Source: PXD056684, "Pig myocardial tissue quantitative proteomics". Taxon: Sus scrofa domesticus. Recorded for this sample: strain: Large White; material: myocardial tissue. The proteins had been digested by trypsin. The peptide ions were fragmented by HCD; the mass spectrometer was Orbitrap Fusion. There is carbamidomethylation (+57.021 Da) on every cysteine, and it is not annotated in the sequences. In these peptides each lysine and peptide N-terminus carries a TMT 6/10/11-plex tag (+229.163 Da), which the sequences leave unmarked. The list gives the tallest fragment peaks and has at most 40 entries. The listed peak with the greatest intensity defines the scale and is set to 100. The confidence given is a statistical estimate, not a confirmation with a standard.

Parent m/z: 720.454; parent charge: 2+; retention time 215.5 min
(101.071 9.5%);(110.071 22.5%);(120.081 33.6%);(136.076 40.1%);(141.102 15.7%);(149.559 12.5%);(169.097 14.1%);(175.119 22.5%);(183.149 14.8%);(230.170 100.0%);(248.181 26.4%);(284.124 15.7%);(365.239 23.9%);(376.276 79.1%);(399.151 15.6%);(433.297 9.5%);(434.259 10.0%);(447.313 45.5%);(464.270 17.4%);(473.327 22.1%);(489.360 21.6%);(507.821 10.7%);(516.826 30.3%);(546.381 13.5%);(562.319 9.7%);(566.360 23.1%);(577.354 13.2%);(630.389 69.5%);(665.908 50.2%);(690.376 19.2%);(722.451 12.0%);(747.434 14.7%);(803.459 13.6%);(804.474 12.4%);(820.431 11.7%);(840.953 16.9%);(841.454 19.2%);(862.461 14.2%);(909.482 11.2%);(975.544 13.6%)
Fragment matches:
whole tag 230.170
y1 376.276
F immonium 120.081
y2 489.360
b2 464.270
b3 577.354
b5 804.474
Best match: SFILNFIK
Match confidence: 99%
PTMs: only the fixed ones
Molecular formula: C65[13C]8H116N12[15N]2O15
Theoretical neutral mass: 1438.8954 Da
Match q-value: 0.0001
Order taken from the database: S1-F2, L4-N5